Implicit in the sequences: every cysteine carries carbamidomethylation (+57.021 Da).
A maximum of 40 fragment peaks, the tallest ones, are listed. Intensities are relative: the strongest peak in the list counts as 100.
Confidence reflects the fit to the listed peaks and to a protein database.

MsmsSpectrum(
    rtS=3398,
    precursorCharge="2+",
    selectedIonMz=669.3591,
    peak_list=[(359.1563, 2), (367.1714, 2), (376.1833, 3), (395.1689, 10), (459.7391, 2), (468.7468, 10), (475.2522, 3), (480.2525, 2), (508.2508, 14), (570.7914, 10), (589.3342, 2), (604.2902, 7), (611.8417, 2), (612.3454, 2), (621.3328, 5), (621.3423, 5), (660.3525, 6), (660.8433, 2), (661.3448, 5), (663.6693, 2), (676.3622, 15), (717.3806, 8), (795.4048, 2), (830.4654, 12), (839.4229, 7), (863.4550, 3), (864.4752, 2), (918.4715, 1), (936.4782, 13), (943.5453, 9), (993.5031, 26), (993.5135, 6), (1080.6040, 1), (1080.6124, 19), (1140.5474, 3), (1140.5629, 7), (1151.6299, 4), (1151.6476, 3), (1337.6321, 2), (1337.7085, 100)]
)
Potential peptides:
* DAAHILIEVNDK (prob. 0.99)
Explained intensity: 58% | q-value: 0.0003 | Order not shown by the fragments: N10-K12
Identified fragments: 359.16 y3-NH3 | 367.17 a4 | 376.18 y3 | 395.17 b4 | 475.25 y4 | 480.25 a5 | 508.25 b5 | 604.29 y5 | 611.84 y11 2+ | 612.35 y11 2+ isotope | 621.33 b6 | 660.35 prec-H2O 2+ | 660.84 prec-NH3 2+ | 717.38 y6 | 830.47 y7 | 863.46 b8 | 943.55 y8 | 1080.60 y9 | 1151.65 y10 | 1337.71 prec

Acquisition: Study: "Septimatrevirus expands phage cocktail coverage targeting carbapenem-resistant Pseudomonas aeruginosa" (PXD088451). Protease used: trypsin. Analysis was carried out on timsTOF HT.